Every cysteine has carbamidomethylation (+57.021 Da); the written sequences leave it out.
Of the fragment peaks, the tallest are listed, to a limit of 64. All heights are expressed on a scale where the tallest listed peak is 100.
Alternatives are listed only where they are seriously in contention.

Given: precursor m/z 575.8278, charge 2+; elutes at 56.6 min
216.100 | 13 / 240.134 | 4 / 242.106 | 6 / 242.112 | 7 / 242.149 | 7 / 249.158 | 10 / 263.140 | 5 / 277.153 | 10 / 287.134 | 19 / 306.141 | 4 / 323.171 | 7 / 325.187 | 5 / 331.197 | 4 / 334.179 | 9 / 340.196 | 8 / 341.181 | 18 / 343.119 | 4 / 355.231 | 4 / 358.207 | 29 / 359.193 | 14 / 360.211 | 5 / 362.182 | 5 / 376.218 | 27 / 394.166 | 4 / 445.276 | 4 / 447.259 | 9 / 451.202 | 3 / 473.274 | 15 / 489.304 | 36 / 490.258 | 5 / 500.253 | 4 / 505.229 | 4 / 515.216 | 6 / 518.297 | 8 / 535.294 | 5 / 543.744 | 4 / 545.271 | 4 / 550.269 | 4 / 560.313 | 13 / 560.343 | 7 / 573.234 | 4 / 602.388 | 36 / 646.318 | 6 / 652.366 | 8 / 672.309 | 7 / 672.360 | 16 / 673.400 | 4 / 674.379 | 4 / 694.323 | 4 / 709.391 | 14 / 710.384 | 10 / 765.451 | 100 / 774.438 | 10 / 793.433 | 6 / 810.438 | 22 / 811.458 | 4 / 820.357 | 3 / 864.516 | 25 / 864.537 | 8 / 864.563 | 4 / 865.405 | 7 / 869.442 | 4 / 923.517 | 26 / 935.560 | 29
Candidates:
1. TNAVYLIQTK | confident, 99%
Molecular formula: C52H87N13O16; Explained intensity: 54%; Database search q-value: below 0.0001; Protein's organism: Schizosaccharomyces pombe; Order not shown by the fragments: T1-N2, Q8-K10
Fragment assignments: b2 216.100 | internal IQ 242.149 | internal YL-CO 249.158 | internal VY 263.140 | internal YL 277.153 | b3 287.134 | internal AVY 334.179 | internal LIQ 355.231 | y3-H2O 358.207 | y3-NH3 359.193 | y3 376.218 | internal AVYL 447.259 | y4 489.304 | internal YLIQ 518.297 | y5 602.388 | y6 765.451 | y7 864.516 | y8 935.560
Looks chimeric with: VQITGYGTALK, 2+, precursor 575.83. Ions: y6 652.366 | y7 709.391 | y8 810.438 | y9 923.517

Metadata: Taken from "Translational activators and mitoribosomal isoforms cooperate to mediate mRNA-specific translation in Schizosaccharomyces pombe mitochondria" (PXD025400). The sample analysed here came from Schizosaccharomyces pombe 927. Experimental condition: material: mitochondria; extract: anti-cMyc immunoprecipitate. Enzyme: trypsin. The measurements were made on timsTOF Pro.